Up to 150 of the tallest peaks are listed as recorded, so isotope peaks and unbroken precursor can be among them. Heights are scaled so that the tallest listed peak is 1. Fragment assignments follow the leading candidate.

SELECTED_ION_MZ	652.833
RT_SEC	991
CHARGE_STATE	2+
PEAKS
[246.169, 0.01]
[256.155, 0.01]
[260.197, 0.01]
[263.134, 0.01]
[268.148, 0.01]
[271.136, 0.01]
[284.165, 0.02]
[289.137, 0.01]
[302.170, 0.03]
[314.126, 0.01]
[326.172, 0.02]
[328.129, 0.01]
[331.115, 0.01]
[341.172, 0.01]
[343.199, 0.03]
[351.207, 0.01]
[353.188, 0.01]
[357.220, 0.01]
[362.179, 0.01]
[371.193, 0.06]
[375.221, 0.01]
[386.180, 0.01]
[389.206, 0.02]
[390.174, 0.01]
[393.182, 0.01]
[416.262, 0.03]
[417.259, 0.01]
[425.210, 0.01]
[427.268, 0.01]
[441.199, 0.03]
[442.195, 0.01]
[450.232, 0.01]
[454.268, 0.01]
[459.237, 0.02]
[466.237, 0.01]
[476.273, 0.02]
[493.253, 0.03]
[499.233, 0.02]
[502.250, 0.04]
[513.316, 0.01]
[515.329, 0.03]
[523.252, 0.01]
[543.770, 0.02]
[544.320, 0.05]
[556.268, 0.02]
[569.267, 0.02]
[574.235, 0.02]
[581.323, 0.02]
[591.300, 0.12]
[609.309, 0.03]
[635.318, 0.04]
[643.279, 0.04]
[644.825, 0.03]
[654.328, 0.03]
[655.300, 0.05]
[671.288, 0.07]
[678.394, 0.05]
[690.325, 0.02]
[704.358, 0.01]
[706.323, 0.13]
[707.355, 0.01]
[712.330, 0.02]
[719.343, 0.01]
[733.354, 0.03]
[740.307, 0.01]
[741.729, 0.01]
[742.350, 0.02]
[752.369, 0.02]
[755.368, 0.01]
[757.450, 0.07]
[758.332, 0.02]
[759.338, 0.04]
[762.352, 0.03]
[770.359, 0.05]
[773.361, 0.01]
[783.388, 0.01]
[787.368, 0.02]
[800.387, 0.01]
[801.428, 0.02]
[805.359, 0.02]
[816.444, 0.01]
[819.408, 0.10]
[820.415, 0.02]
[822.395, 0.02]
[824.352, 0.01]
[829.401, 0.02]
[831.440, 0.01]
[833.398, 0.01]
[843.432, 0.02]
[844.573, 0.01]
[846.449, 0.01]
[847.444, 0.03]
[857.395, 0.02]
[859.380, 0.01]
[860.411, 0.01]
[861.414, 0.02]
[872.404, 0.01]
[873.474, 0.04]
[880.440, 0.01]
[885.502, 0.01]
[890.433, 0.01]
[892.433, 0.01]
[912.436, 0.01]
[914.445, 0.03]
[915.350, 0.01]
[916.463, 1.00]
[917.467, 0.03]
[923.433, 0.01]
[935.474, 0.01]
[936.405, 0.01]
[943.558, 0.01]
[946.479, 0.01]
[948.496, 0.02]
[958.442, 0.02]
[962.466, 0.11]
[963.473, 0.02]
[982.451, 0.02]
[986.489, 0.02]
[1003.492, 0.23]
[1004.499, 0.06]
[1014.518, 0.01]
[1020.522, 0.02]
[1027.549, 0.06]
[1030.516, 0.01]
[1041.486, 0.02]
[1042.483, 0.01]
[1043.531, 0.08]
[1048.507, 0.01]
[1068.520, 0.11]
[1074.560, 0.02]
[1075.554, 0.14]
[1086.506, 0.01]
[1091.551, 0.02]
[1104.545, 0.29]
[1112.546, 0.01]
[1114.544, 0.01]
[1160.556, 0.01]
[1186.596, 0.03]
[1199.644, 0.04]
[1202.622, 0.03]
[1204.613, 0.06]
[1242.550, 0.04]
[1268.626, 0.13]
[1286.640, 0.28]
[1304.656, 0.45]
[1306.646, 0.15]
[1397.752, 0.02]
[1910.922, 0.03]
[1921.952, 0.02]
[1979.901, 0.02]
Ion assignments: 284.165 (b3-H2O), 302.170 (b3), 326.172 (internal-PLD), 357.220 (y3-H2O), 371.193 (b4-H2O), 375.221 (y3), 389.206 (b4), 441.199 (internal-PLDD), 459.237 (y4-NH3), 476.273 (y4), 493.253 (y9-H2O²⁺), 502.250 (y9²⁺), 543.770 (y10-H2O²⁺), 581.323 (b6-H2O), 591.300 (y5), 609.309 (y11²⁺), 671.288 (internal-PLDDTE), 706.323 (y6), 819.408 (y7), 820.415 (y7+i), 829.401 (b8), 912.436 (b9-H2O), 916.463 (y8), 917.467 (y8+i), 1003.492 (y9), 1004.499 (y9+i), 1041.486 (b10-H2O), 1042.483 (b10-H2O+i), 1104.545 (y10), 1304.656 (precursor)
Peptide: SLTSPLDDTEVK
Match confidence: 99%
Modified residues: none
Molecular formula: C55H93N13O23
Calculated mass: 1303.6507 Da
Share of listed intensity explained: 49%
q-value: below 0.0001
Taxon: Mus musculus
Observed mass: 1303.651 Da

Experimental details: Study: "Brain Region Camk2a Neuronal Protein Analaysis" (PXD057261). Sample source (organism): Mus musculus. Experimental condition: extract: BONCAT-labelled protein enrichment (DBCO beads). Cleaved with trypsin. Which instrument? timsTOF Pro.